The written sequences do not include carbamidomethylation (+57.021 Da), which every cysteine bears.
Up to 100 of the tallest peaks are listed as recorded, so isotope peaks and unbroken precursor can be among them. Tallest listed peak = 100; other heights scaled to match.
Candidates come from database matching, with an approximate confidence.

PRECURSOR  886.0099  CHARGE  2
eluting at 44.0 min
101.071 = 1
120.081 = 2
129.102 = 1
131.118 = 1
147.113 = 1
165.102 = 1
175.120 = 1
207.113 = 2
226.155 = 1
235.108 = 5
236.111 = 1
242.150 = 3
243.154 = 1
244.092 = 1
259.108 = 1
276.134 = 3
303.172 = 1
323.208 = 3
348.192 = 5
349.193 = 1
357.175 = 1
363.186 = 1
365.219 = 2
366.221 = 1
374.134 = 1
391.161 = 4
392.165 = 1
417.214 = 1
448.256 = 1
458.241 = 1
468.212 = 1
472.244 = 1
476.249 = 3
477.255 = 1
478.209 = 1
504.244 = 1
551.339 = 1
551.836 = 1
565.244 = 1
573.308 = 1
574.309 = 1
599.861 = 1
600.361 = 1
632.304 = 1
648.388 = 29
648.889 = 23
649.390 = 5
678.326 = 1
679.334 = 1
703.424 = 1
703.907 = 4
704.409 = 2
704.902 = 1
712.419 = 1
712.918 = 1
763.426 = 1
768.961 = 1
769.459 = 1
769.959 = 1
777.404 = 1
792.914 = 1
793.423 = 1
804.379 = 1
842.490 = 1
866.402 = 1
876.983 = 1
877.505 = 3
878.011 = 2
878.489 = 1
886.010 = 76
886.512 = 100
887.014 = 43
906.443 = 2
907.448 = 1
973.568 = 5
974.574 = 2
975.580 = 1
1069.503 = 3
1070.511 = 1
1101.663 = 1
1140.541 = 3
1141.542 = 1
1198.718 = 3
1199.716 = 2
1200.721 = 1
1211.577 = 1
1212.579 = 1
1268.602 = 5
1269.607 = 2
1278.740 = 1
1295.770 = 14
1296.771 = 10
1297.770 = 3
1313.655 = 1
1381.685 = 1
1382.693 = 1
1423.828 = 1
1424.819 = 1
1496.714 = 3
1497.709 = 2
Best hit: SFLQPPKPLSSLSTLR
ID confidence: 0.99
Modifications: none
Elemental formula: C81H135N21O23
Error: +0.7 ppm
Cleavages seen: 10 of 15
Residues the ladder does not order: S10-L15
Annotated peaks: 886.512 [prec²⁺ isotope]; 886.010 [prec²⁺]; 887.014 [prec²⁺ 2nd isotope]; 648.388 [y(12)²⁺]; 648.889 [y(12)²⁺ isotope]; 1295.770 [y(12)]; 1296.771 [y(12) isotope]; 235.108 [b(2)]; 649.390 [y(12)²⁺ 2nd isotope]; 348.192 [b(3)]; 973.568 [y(9)]; 703.907 [y(13)-NH3²⁺]; 877.505 [prec-NH3²⁺]; 1198.718 [y(11)]; 323.208 [PPK internal]; 242.150 [LQ internal]; 1297.770 [y(12) 2nd isotope]; 476.249 [b(4)]; 878.011 [prec-NH3²⁺ isotope]; 704.409 [y(13)-NH3²⁺ isotope]; 120.081 [imm. F]; 1199.716 [y(11) isotope]; 974.574 [y(9) isotope]; 207.113 [a(2)]; 768.961 [y(14)²⁺]; 769.459 [y(14)²⁺ isotope]; 712.419 [y(13)²⁺]; 226.155 [PK internal]; 712.918 [y(13)²⁺ isotope]; 175.120 [y(1)]; 349.193 [b(3) isotope]; 477.255 [b(4) isotope]; 573.308 [b(5)]; 551.339 [y(10)²⁺]; 1423.828 [y(13)]; 101.071 [imm. Q]; 448.256 [b(8)²⁺]; 1278.740 [y(12)-NH3]; 599.861 [y(11)²⁺]; 236.111 [b(2) isotope]; 769.959 [y(14)²⁺ 2nd isotope]; 763.426 [y(7)]; 1200.721 [y(11) 2nd isotope]; 1101.663 [y(10)]; 975.580 [y(9) 2nd isotope]; 600.361 [y(11)²⁺ isotope]; 458.241 [b(4)-H2O]; 574.309 [b(5) isotope]; 842.490 [y(15)²⁺]; 243.154 [LQ internal isotope]; 551.836 [y(10)²⁺ isotope]
Likely also present: FQDLGAAYEVLSDSEK, charge 2, m/z 886.42; its peaks: 147.113 [y(1)]; 276.134 [b(2)]; 363.186 [y(3)]; 391.161 [b(3)]; 504.244 [b(4)]; 565.244 [y(5)]; 632.304 [b(6)]; 777.404 [y(7)]; 866.402 [b(8)]; 906.443 [y(8)]; 1069.503 [y(9)]; 1140.541 [y(10)]; 1211.577 [y(11)]; 1268.602 [y(12)]; 1381.685 [y(13)]; 1496.714 [y(14)]

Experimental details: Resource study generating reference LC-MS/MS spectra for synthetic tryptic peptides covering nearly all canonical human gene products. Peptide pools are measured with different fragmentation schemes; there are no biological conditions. The sample: run type: standard. Note that fragmentation was by HCD. Sample: chemically synthesised peptides.